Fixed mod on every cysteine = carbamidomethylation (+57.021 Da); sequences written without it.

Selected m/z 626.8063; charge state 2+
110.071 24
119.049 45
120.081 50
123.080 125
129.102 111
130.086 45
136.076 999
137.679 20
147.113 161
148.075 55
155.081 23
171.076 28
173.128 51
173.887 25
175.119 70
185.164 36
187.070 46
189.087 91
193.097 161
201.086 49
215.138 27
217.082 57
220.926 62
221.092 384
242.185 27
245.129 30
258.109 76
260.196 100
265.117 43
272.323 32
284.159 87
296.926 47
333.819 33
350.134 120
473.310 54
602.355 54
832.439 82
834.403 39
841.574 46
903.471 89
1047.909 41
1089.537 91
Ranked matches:
#1 YGEATEENVLK: secure, 99%
Modifications: none; Calculated mass: 1251.5983 Da; Error: -0.2 ppm; Share of listed intensity explained: 69%; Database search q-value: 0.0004; Organism: Synechococcus elongatus; Measured neutral mass: 1251.598 Da; Residues whose order the peaks leave open: T5-E6, N8-V9
Marked peaks:
m/z 147.113: y1
m/z 260.196: y2
m/z 473.310: y4
m/z 602.355: y5
m/z 832.439: y7
m/z 903.471: y8
m/z 1089.537: y10
m/z 221.092: b2
m/z 350.134: b3
m/z 129.102: y1-H2O
m/z 130.086: y1-NH3
m/z 242.185: y2-H2O
m/z 193.097: a2
m/z 187.070: int(GE)
m/z 201.086: int(EA)
m/z 258.109: int(GEA)
m/z 136.076: immonium Y

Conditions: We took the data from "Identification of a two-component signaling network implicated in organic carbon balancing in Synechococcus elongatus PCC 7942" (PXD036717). The sample was sourced from Synechococcus elongatus PCC 7942 = FACHB-805. Sample conditions: strain: PCC 7942; material: cells; genotype: sucrose export strain (CscB-SPS); extract: streptavidin-enriched biotinylated proteins; comparison: ManS-APEX2 bait versus parent strain without fusion. The sample was digested using trypsin. Instrument for these spectra: Q Exactive. Note that fragments of known charge are reported as if singly charged.